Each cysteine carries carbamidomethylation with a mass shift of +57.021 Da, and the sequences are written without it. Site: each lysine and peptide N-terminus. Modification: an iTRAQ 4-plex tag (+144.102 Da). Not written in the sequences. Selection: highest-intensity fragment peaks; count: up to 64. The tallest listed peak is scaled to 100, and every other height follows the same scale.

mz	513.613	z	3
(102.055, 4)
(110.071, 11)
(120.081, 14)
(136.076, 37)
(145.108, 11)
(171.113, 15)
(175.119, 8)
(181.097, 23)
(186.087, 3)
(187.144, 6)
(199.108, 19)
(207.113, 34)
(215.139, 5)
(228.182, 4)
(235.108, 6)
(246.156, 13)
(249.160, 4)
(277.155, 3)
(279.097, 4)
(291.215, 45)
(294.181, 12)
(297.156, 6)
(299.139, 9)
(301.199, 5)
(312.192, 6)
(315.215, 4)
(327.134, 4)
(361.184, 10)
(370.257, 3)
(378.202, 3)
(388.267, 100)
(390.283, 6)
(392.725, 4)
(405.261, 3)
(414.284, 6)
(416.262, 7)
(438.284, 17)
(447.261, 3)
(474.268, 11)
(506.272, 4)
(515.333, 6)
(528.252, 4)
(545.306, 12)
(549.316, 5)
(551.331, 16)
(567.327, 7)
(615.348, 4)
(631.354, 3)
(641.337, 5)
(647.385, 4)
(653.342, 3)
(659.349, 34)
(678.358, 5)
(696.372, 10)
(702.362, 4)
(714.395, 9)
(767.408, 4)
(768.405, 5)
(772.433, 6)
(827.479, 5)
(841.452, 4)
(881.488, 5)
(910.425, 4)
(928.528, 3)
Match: TDIANLAEEFK - confident, 99%
Chemical formula: C63[13C]6H111N15[15N]2O22 | Monoisotopic mass: 1537.8232 Da | Share of listed intensity explained: 33% | Bond coverage: 10 of 10 | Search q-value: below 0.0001 | Protein: Aconitate hydratase, mitochondrial (Aco2, Q99KI0) | Protein positions: 313-323 | Organism: Mus musculus
Fragment matches:
102.055	E immonium
120.081	F immonium
145.108	tag ion
246.156	b1
291.215	y1
361.184	b2
438.284	y2
474.268	b3
545.306	b4
549.316	y3-H2O
567.327	y3
631.354	a5
641.337	b5-H2O
659.349	b5
678.358	y4-H2O
696.372	y4
767.408	y5
772.433	b6

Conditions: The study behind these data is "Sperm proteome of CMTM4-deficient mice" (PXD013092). The sample was prepared from Mus musculus. Experimental condition: material: sperm; itraq mix: Cmtm4 knockout and wild type. Digested with trypsin. The instrument was Q Exactive.